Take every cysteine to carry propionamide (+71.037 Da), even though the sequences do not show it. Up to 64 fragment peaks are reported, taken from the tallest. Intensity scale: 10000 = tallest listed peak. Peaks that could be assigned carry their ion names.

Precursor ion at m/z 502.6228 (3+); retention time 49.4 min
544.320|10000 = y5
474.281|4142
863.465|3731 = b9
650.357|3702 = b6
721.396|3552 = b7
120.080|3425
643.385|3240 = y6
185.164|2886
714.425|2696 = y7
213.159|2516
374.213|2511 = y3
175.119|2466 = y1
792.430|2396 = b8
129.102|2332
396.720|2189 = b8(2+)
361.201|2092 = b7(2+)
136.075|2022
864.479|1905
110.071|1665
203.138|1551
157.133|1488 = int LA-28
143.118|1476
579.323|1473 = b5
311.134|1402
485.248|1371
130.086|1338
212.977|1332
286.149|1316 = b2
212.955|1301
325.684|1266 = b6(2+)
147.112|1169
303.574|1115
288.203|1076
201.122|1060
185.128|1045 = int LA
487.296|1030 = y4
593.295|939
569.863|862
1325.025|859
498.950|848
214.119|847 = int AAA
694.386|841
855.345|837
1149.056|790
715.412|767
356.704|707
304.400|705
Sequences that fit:
1. [Formyl]-TRPPVAAAAVGLAQR (moderate)
Precursor neutral mass: 1504.847 Da

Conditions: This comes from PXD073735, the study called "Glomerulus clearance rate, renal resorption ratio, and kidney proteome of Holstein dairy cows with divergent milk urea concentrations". The sample analysed here came from Bos taurus. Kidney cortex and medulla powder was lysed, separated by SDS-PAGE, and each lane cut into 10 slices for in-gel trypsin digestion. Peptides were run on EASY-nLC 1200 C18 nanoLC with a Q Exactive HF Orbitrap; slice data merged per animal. Protease: trypsin. What were the spectra measured on? Q Exactive HF.